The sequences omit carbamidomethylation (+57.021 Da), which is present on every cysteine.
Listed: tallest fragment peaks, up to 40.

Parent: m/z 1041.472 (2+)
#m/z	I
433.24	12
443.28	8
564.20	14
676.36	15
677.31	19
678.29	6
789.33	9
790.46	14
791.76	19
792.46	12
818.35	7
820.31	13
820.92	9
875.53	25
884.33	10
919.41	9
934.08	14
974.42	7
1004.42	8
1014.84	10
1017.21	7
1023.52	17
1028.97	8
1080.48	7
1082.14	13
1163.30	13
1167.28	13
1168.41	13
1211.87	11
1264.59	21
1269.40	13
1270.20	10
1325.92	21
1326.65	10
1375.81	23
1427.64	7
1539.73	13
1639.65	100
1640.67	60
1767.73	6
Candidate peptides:
1) SQVQPDYTDEELLMEER, 0.99
Molecular formula: C87H136N22O35S | Theoretical neutral mass: 2080.9259 Da | Bond coverage: 9 of 16 | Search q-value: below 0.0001
Peaks accounted for: y3 433.24 | b4 443.28 | y4 564.20 | y5 677.31 | y5 13C 678.29 | y6 790.46 | b7 818.35 | y13^2+ 820.31 | y14-H2O^2+ 875.53 | y14^2+ 884.33 | y7 or b8 919.41 | y15^2+ 934.08 | b9-NH3 1017.21 | y9 or b10 1163.30 | y10 1264.59 | y11 1427.64 | y13 1639.65 | y13 13C 1640.67 | y14 1767.73

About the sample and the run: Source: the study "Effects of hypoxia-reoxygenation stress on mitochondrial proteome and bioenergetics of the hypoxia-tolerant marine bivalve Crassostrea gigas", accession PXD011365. The material is from Magallana gigas. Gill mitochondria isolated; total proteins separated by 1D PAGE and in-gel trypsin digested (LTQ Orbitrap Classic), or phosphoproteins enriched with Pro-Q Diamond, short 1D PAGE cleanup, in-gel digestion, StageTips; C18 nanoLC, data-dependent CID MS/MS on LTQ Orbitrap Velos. The digestion used trypsin. Fragment m/z values are accurate only to about 0.5.